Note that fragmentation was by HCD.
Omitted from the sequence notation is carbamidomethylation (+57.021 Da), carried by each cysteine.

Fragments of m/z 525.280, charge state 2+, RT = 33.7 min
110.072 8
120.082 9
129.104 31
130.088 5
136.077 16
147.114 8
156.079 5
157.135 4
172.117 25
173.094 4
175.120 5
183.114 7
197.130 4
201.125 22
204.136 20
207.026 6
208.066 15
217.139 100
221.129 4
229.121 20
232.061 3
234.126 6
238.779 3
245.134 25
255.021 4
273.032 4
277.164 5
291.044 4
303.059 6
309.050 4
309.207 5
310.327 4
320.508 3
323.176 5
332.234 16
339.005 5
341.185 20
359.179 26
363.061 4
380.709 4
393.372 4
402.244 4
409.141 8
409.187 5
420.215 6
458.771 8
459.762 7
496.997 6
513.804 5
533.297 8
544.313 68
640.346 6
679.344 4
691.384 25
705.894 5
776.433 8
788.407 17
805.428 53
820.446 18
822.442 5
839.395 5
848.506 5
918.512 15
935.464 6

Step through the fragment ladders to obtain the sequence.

Precursor m/z 525.280 at 2+ works out to 1048.545 Da neutral mass.

The y series is read from the C-terminus and starts from water plus a proton (19.018):
y1 147.114: +128.096 = K
y2 204.136: +57.022 = G
y3 332.234: +128.098 = K
y5 544.313: +212.079 = a mass that would fit D + P
y6 691.384: +147.071 = F
y7 805.428: +114.044 = N
y8 918.512: +113.084 = L/I
Subtract the last y ion from the whole peptide (MH+): 131.04 = M

b-ion ladder, read starting at the N-terminus, from a single proton (1.007):
b2 245.134: +244.127 = a mass that would fit F + P, or L/I + M
b3 359.179: +114.045 = N

Result: MLNF{212.079}KGK, incomplete where a mass is shown. I and L are not distinguished.

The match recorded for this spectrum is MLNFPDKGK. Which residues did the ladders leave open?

PD weighs 212.080, for the gap of 212.079.
Total: 1048.538 Da calculated, 1048.545 Da from the precursor.

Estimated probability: 0.99
Peak assignments: 147.114: y1; 204.136: y2; 332.234: y3; 544.313: y5; 691.384: y6; 805.428: y7; 918.512: y8; 459.762: y8^2+; 245.134: b2; 359.179: b3; 129.104: y1-H2O; 130.088: y1-NH3; 788.407: y7-NH3; 217.139: a2; 341.185: internal-PDK; 120.082: imm(F)